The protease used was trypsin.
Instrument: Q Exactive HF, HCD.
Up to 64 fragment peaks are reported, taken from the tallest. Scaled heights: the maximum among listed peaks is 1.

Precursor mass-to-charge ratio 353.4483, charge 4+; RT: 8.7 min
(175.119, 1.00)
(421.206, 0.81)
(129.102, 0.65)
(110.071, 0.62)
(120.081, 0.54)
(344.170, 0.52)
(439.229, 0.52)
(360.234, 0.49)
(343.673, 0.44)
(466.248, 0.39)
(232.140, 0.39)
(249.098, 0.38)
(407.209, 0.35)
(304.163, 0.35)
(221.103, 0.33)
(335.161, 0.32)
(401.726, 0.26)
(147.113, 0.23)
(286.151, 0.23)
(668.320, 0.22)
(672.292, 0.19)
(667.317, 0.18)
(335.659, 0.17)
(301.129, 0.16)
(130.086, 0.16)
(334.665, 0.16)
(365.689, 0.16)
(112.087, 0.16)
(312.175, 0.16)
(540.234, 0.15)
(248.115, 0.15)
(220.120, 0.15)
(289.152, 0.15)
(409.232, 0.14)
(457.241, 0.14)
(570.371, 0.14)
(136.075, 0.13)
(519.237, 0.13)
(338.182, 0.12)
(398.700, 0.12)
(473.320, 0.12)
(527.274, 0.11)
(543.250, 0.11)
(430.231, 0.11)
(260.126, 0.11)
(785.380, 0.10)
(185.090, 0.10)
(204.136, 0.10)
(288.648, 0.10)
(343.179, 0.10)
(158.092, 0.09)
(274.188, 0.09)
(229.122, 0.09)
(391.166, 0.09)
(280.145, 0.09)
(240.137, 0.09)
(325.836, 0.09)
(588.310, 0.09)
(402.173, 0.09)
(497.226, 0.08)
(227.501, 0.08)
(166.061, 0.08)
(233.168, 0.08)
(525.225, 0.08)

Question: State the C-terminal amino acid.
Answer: Arginine [R].

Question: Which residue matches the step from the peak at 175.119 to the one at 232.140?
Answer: Observed 57.021, residue mass 57.021, matched to glycine (G).

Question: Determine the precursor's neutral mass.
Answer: It is 1409.764 Da, since (m/z − 1.00728) × 4 gives that value.

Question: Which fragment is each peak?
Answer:
175.119	y1 +R
232.140	y2 +G
360.234	y3 +K
473.320	y4 +L
570.371	y5 +P
519.237	b4
260.126	b4 2+
421.206	b7 2+ +PPQ
158.092	y1-NH3
110.071	imm H
112.087	imm R-NH3

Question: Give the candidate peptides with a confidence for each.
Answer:
- [-17.0265]-QNHRPPQPLKGR (0.99)